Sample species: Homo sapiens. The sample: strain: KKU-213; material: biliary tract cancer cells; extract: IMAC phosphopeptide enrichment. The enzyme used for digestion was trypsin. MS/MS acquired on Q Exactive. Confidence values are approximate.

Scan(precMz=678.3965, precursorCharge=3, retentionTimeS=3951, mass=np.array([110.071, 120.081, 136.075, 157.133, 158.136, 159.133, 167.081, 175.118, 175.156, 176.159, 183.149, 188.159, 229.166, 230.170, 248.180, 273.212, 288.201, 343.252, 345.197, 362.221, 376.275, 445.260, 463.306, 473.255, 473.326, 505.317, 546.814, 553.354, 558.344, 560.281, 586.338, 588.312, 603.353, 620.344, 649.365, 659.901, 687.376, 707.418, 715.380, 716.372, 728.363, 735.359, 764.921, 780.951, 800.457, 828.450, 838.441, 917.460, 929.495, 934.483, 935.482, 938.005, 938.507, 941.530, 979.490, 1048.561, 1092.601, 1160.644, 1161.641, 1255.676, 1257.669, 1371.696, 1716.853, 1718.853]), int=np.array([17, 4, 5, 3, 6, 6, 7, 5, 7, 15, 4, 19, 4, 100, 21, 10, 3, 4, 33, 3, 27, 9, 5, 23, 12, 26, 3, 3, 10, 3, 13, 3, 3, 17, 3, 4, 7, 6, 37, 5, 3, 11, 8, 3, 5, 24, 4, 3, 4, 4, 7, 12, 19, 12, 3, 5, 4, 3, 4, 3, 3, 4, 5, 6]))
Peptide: (tmt)-DQLELIK(tmt)DDEK(tmt) (confidence 0.99)
Chemical formula: C81[13C]12H156N17[15N]3O29; Monoisotopic mass: 2032.1661 Da; Mass error: +0.8 ppm; Intensity explained: 48%; Backbone bonds with an ion: 9 of 10; Precursor neutral mass: 2032.168 Da
Interpreted peaks:
230.17 → whole tag
715.38 → b4
345.20 → b1
376.28 → y1
505.32 → y2
473.26 → b2
620.34 → y3
586.34 → b3
558.34 → a3
445.26 → a2
707.42 → b8++
659.90 → y7++
603.35 → y6++
546.81 → y5++